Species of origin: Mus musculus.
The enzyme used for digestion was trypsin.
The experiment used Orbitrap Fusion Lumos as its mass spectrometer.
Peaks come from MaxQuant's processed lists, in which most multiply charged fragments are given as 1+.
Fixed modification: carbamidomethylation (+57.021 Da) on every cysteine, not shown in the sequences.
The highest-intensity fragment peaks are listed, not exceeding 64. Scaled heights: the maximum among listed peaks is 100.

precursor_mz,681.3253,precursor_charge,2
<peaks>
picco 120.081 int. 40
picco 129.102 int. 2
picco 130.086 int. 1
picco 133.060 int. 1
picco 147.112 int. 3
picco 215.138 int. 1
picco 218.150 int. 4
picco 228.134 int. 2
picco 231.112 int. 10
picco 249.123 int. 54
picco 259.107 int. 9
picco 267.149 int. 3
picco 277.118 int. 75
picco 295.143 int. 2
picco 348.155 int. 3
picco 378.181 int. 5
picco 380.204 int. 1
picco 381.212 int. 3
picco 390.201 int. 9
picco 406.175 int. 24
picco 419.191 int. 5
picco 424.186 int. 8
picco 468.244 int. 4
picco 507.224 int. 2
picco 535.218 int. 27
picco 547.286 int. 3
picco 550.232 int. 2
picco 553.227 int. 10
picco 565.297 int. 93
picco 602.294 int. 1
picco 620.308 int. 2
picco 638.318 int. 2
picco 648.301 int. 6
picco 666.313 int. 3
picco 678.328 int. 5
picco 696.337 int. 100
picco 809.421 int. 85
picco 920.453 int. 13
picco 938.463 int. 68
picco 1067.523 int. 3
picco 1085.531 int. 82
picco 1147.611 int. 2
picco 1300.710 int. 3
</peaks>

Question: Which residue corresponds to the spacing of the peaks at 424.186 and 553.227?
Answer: They sit 129.041 apart, and that matches glutamate (E) (residue mass 129.043).

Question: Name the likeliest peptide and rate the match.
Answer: EFFEIMPSYAK (99%)

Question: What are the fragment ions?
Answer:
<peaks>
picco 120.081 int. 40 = imm F
picco 129.102 int. 2 = y1-H2O
picco 130.086 int. 1 = y1-NH3
picco 133.060 int. 1 = ?
picco 147.112 int. 3 = y1
picco 215.138 int. 1 = ?
picco 218.150 int. 4 = y2
picco 228.134 int. 2 = ?
picco 231.112 int. 10 = ?
picco 249.123 int. 54 = a2
picco 259.107 int. 9 = b2-H2O
picco 267.149 int. 3 = internal FF-CO
picco 277.118 int. 75 = b2
picco 295.143 int. 2 = internal FF
picco 348.155 int. 3 = internal PSY
picco 378.181 int. 5 = ?
picco 380.204 int. 1 = ?
picco 381.212 int. 3 = y3
picco 390.201 int. 9 = internal FEI
picco 406.175 int. 24 = b3-H2O
picco 419.191 int. 5 = internal PSYA
picco 424.186 int. 8 = b3
picco 468.244 int. 4 = y4
picco 507.224 int. 2 = ?
picco 535.218 int. 27 = b4-H2O
picco 547.286 int. 3 = y5-H2O
picco 550.232 int. 2 = ?
picco 553.227 int. 10 = b4
picco 565.297 int. 93 = y5
picco 602.294 int. 1 = ?
picco 620.308 int. 2 = ?
picco 638.318 int. 2 = a5
picco 648.301 int. 6 = b5-H2O
picco 666.313 int. 3 = b5
picco 678.328 int. 5 = y6-H2O
picco 696.337 int. 100 = y6
picco 809.421 int. 85 = y7
picco 920.453 int. 13 = y8-H2O
picco 938.463 int. 68 = y8
picco 1067.523 int. 3 = y9-H2O
picco 1085.531 int. 82 = y9
picco 1147.611 int. 2 = ?
picco 1300.710 int. 3 = ?
</peaks>

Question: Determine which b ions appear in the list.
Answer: b2, b3, b4 and b5.

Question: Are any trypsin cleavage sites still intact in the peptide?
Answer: No, none.